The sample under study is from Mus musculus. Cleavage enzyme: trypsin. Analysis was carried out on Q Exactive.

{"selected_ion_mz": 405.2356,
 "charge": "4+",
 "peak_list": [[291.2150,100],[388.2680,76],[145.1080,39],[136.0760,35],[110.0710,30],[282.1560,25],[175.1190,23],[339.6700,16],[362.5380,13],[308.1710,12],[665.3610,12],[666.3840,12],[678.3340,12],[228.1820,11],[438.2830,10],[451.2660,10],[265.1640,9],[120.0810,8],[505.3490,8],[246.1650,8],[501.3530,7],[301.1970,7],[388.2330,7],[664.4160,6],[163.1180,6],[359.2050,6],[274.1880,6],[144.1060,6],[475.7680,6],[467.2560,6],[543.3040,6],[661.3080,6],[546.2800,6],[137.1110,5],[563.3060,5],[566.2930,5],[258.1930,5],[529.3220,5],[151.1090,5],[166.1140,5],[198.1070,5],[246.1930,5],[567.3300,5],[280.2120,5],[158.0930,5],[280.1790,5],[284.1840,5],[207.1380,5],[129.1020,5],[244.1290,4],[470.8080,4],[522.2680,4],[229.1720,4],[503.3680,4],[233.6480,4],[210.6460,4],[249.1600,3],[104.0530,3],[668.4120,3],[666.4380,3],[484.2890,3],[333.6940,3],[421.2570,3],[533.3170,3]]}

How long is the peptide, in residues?
Peptide length = 9 residues.

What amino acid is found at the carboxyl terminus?
K = lysine.

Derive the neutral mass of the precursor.
Take the m/z, subtract 1.00728, multiply what remains by 4, and you get 1616.913 Da.

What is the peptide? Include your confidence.
[iTRAQ4plex]-RFDDK[iTRAQ4plex]YTLK[iTRAQ4plex] - fairly confident, 90%

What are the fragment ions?
291.2150: y1; 145.1080: tag ion; 136.0760: Imm-Y; 282.1560: b3²⁺; 339.6700: b4²⁺; 678.3340: b4; 120.0810: Imm-F; 505.3490: y3; 274.1880: y1-NH3; 475.7680: b5²⁺; 467.2560: b5-NH3²⁺; 661.3080: b4-NH3; 546.2800: b3-NH3; 563.3060: b3; 151.1090: b1²⁺; 470.8080: y5²⁺; 668.4120: y4